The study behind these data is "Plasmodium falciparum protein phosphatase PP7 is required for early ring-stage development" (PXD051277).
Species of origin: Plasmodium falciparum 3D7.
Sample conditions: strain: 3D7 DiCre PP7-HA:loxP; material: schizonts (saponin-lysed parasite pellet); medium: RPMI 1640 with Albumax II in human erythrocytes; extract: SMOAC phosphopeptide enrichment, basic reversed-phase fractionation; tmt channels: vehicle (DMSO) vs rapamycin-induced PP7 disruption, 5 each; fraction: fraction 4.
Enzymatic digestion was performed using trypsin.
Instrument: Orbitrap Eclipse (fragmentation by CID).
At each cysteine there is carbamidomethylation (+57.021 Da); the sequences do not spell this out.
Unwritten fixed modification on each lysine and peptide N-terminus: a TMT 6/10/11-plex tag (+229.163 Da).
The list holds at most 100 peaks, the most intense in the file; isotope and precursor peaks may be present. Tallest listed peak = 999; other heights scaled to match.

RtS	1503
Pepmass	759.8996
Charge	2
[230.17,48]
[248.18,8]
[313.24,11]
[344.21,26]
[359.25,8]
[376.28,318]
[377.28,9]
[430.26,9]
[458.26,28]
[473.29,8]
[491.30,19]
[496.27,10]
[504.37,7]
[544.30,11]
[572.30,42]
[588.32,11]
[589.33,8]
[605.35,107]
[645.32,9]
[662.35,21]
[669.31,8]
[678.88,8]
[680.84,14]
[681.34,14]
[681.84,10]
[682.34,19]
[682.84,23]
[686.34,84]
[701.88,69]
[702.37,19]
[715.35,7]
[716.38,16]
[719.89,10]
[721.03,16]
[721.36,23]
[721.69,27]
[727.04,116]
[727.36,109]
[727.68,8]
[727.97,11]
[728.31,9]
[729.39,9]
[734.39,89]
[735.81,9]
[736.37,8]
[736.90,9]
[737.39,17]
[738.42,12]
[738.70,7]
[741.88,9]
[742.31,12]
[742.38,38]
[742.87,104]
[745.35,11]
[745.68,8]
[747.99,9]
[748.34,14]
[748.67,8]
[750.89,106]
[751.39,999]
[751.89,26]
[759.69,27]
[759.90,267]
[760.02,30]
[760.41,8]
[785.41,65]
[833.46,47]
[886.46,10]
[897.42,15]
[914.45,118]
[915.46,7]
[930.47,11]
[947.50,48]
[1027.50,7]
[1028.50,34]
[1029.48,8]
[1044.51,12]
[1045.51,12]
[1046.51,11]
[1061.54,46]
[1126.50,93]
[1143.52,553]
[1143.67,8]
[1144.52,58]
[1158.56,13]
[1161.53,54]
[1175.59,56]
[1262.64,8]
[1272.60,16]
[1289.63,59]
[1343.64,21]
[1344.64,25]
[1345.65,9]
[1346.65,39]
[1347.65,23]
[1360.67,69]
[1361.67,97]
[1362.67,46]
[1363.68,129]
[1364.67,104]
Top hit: NNNNVENDK (confidence 0.99)
Mods: only the fixed ones | Precursor mass error: +0.4 ppm | Cleavages seen: 8 of 8 | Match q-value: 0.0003 | Stretches of unproven order: none
Ions assigned: 376.28 is y1, 491.30 is y2, 605.35 is y3, 734.39 is y4, 833.46 is y5, 947.50 is y6, 1061.54 is y7, 1175.59 is y8, 344.21 is b1, 458.26 is b2, 572.30 is b3, 686.34 is b4, 785.41 is b5, 914.45 is b6, 1028.50 is b7, 1143.52 is b8, 359.25 is y1-NH3, 473.29 is y2-H2O, 588.32 is y3-NH3, 716.38 is y4-H2O, 930.47 is y6-NH3, 1044.51 is y7-NH3, 1158.56 is y8-NH3, 669.31 is b4-NH3, 897.42 is b6-NH3, 1126.50 is b8-NH3, 430.26 is a2, 544.30 is a3, 886.46 is a6, 750.89 is p-H2O²⁺, 751.39 is p-NH3²⁺, 759.90 is p²⁺, 230.17 is tag ion, 377.28 is y1 isotope, 589.33 is y3-NH3 isotope, 751.89 is p-NH3²⁺ isotope, 760.41 is p²⁺ isotope, 915.46 is b6 isotope, 1045.51 is y7-NH3 isotope, 1046.51 is y7-NH3 2nd isotope, 1144.52 is b8 isotope